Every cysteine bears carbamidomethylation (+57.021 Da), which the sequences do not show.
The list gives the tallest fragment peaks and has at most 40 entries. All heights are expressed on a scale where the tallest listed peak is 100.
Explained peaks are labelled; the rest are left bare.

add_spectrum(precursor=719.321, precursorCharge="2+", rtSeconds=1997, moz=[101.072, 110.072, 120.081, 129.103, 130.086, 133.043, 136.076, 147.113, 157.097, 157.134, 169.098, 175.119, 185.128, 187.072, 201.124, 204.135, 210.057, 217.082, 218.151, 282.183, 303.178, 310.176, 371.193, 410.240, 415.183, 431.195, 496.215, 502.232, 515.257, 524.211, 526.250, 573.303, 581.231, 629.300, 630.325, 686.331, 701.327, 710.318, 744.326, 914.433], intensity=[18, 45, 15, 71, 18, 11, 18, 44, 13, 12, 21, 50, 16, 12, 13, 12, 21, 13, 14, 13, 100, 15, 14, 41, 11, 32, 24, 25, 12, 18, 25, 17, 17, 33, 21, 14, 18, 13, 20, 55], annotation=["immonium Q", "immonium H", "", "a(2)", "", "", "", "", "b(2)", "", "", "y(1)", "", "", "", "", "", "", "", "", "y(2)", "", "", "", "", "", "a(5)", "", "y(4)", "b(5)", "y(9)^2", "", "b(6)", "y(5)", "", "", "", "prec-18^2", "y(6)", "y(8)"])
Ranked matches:
1) GVDDHGIDNPDQR	99%
PTMs: none
Elemental formula: C57H88N20O24
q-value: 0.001
Species: Caenorhabditis elegans
Specificity: one end was not made by the enzyme

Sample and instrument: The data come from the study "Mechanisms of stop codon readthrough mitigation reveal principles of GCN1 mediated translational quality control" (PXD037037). The study covers Caenorhabditis elegans and Homo sapiens. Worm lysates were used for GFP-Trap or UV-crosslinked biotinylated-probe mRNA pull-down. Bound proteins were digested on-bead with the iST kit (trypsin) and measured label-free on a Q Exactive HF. The peptides come from proteins digested with trypsin. The measurements used Q Exactive HF as the mass spectrometer and HCD for fragmentation.